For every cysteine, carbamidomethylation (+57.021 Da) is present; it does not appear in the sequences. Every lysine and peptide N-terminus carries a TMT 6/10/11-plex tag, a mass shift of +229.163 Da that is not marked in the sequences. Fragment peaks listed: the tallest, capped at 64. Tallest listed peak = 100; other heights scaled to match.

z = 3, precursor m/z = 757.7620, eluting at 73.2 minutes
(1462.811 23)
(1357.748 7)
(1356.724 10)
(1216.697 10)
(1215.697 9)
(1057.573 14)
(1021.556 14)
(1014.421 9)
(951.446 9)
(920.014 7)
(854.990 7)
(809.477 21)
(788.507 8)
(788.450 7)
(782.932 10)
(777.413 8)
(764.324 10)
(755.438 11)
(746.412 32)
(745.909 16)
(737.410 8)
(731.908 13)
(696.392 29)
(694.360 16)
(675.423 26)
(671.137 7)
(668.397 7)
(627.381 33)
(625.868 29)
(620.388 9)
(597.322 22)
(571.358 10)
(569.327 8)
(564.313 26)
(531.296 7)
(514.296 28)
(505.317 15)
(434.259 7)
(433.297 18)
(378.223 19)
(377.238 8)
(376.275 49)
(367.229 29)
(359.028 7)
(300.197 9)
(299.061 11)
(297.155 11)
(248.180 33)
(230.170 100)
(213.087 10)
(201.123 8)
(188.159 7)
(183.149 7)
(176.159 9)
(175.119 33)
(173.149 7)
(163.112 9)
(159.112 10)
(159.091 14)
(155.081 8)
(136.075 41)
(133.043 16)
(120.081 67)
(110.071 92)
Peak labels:
175.119: y1
564.313: y4
569.327: y7²⁺
625.868: y8²⁺
1462.811: y10
731.908: y10²⁺
788.450: y11²⁺
377.238: b1
434.259: b2
597.322: b3
696.392: b4
809.477: b5
1021.556: b7
668.397: a4
120.081: F immonium
136.075: Y immonium
230.170: intact tag
Best match: FGYVLPDITKDELFR
Confidence in the match: 0.99
Mods: only the fixed ones
Share of listed intensity explained: 39%
Backbone bonds with an ion: 9 of 14
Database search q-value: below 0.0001
Protein match: Large ribosomal subunit protein uL15m (Mrpl15, Q9CPR5)
Species: Mus musculus
Precursor neutral mass: 2270.264 Da

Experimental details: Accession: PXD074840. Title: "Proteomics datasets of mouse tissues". Source species: Mus musculus. The peptides result from digestion with trypsin. Fragment spectra were generated by HCD and measured on Orbitrap Exploris 240.